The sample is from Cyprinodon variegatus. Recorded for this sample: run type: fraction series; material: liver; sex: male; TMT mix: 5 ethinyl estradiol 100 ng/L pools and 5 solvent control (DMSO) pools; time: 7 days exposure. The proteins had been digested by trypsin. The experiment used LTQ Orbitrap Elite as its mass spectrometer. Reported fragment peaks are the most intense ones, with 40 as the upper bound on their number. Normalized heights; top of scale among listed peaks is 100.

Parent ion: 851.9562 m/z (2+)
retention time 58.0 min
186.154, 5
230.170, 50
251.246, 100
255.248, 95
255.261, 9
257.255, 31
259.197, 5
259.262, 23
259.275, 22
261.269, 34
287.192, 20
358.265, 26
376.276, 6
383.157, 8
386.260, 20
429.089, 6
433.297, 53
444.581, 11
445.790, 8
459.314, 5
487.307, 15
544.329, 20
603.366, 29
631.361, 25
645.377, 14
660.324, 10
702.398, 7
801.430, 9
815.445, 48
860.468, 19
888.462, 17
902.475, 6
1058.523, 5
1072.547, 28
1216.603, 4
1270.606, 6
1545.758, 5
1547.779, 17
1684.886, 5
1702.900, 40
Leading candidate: (tmt)-GVTGSP(ox)GSP(ox)GPDGK(tmt)
ID confidence: 75%
Neutral mass: 1701.898 Da
Ions assigned:
186.154, 5 "?"
230.170, 50 "tag ion"
251.246, 100 "?"
255.248, 95 "?"
255.261, 9 "?"
257.255, 31 "?"
259.197, 5 "a1"
259.262, 23 "?"
259.275, 22 "?"
261.269, 34 "?"
287.192, 20 "b1"
358.265, 26 "a2"
376.276, 6 "y1"
383.157, 8 "internal P(ox)GPD"
386.260, 20 "b2"
429.089, 6 "?"
433.297, 53 "y2"
444.581, 11 "?"
445.790, 8 "?"
459.314, 5 "a3"
487.307, 15 "b3"
544.329, 20 "b4"
603.366, 29 "a5"
631.361, 25 "b5"
645.377, 14 "y4"
660.324, 10 "?"
702.398, 7 "y5"
801.430, 9 "b7"
815.445, 48 "y6"
860.468, 19 "a8"
888.462, 17 "b8"
902.475, 6 "y7"
1058.523, 5 "b10"
1072.547, 28 "y9"
1216.603, 4 "y11"
1270.606, 6 "b12"
1545.758, 5 "?"
1547.779, 17 "?"
1684.886, 5 "?"
1702.900, 40 "parent"